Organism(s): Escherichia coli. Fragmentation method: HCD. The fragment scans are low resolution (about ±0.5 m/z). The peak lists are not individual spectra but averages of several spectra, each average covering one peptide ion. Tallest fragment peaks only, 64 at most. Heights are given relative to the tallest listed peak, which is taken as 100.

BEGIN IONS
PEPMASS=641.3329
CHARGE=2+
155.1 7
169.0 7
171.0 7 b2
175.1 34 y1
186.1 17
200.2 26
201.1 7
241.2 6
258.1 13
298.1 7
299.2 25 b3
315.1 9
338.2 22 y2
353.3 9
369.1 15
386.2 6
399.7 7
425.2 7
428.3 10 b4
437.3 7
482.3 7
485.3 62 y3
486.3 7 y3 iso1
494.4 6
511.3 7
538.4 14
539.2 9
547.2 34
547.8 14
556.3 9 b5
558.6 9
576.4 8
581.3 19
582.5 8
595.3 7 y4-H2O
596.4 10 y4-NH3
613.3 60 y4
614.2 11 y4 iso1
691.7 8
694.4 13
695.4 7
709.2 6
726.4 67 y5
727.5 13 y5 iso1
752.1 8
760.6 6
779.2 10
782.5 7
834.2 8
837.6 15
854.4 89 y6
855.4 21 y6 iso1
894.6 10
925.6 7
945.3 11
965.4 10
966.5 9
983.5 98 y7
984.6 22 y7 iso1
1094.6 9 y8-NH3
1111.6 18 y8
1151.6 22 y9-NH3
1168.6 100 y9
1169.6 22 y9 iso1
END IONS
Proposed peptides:
- IGQEQLQFYR [99%]
Molecular formula: C58H88N16O17
Calculated mass: 1280.6513 Da
Intensity explained: 64%
Backbone bonds with an ion: 9 of 9